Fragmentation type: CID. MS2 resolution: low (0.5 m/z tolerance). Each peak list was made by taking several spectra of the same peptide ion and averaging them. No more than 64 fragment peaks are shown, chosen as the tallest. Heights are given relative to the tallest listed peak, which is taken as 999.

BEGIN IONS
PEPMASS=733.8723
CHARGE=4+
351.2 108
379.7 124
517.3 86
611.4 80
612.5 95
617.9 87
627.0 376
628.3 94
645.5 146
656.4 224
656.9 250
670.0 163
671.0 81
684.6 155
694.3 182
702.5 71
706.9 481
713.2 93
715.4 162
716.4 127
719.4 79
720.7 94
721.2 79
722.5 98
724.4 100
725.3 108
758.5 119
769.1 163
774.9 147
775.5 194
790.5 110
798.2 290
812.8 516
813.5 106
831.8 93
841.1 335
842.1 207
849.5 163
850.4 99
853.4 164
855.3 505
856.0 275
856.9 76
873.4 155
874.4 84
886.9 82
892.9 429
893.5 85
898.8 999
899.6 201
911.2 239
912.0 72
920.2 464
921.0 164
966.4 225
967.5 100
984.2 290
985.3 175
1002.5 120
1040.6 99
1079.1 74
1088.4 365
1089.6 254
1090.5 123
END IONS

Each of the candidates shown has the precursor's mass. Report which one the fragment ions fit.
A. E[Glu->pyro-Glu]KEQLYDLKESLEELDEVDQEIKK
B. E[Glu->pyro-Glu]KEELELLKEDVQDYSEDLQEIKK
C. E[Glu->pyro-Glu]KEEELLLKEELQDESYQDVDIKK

(B)

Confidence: 0.99
Peak annotations:
517.3 y4+
645.5 y5+
758.5 y6+
873.4 y7+
1002.5 y8+
627.0 y10++
798.2 y13++
855.3 y14++
920.2 y15++
984.2 y16++
1040.6 y17++
812.8 y20+++
898.8 y22+++
611.4 b5+
853.4 b7+
612.5 b10++
670.0 b11++
719.4 b12++
841.1 b14++
1088.4 b18++
628.3 y5-NH3+
351.2 b3-H2O+
1079.1 b18-H2O++
966.4 b8+ or b16++
874.4 y7+ isotope